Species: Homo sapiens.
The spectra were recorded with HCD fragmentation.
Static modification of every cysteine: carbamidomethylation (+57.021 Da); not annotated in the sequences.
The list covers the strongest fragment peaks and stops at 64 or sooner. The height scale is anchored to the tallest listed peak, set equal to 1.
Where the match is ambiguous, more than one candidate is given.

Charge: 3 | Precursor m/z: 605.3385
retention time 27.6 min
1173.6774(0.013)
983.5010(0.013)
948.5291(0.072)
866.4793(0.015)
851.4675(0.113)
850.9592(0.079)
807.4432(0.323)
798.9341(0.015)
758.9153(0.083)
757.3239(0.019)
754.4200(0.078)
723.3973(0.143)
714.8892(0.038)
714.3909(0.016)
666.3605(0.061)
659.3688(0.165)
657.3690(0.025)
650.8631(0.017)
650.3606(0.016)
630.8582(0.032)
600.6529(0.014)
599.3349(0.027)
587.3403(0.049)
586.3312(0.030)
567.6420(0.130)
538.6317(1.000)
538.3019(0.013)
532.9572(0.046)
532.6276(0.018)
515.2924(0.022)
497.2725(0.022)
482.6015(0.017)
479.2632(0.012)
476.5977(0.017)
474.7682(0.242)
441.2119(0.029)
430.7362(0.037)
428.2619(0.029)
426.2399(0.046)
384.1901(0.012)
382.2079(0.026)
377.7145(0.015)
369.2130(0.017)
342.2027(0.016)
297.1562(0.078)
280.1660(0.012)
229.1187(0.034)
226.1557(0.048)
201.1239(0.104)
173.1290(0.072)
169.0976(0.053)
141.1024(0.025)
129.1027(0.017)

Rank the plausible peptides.
ISPAQGSPKPPPAASPGVR (0.99)

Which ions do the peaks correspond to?
538.6317,y17 3+
807.4432,y17 2+
474.7682,y10 2+
659.3688,y14 2+
723.3973,y15 2+
567.6420,y18 3+
851.4675,y9
201.1239,b2
758.9153,y16 2+
850.9592,y18 2+
297.1562,internal PAQ
754.4200,y8
173.1290,a2
948.5291,y10
169.0976,internal PA
587.3403,y12 2+
226.1557,internal PK
426.2399,y9 2+
714.8892,y15-NH3 2+
630.8582,y13 2+
586.3312,y6
428.2619,y4
441.2119,internal PAQGS
599.3349,precursor-H2O 3+
141.1024,internal PA-CO
657.3690,y7
515.2924,y5
497.2725,b5
369.2130,b4
650.8631,b14 2+ 13C
650.3606,b14 2+
714.3909,y15-H2O 2+
377.7145,y8 2+
798.9341,y17-NH3 2+
866.4793,b9
1173.6774,y12
384.1901,internal SPAQ
479.2632,b5-H2O
280.1660,b3-H2O